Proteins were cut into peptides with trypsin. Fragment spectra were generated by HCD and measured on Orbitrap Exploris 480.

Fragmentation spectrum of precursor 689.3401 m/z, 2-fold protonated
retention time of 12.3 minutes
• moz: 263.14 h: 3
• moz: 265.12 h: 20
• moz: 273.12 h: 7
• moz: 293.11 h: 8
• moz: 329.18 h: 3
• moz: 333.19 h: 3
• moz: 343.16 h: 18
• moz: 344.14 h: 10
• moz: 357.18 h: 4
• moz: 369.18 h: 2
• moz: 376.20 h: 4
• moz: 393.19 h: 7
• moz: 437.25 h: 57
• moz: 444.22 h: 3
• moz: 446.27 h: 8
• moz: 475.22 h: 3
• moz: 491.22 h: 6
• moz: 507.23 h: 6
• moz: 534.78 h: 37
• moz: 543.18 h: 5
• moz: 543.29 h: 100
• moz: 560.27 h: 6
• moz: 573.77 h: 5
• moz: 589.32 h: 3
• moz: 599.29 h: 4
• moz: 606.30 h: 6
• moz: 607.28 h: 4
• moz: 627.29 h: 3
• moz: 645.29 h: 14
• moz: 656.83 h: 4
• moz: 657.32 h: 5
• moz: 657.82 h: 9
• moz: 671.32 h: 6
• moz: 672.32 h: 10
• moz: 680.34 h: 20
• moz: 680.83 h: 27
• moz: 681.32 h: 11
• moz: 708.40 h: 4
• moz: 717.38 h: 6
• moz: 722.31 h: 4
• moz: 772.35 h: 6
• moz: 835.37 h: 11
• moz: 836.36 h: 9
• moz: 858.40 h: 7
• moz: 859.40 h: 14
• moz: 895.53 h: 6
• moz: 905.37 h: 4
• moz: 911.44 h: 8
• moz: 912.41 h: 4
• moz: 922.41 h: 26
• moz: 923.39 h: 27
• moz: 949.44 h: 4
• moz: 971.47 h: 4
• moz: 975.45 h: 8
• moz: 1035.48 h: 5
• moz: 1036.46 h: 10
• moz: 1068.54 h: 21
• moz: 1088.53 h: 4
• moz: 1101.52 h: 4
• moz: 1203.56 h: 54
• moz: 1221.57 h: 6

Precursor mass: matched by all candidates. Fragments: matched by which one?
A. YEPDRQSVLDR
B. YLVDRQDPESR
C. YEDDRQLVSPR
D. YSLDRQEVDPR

A, that is, YEPDRQSVLDR. Matching b and y ions: 8 for A, 3 for B, 3 for C and 1 for D.

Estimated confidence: 99%
Marked peaks: {"265.12": "a2+", "273.12": "y2-NH3+", "293.11": "b2+", "437.25": "y7++", "534.78": "y9-NH3++", "543.29": "y9++", "589.32": "y5+", "599.29": "y10-NH3++", "680.34": "precursor-H2O++", "680.83": "precursor-NH3++", "717.38": "y6+", "975.45": "b8+", "1068.54": "y9-NH3+", "1088.53": "b9+", "1203.56": "b10+"}
Apparently also in the isolation window: VDQLSNDVNAM(ox)R (2+), giving b3+ 343.16, y3+ 393.19, y4+ 507.23, y5+ 606.30, y7+ 835.37, y9+ 1035.48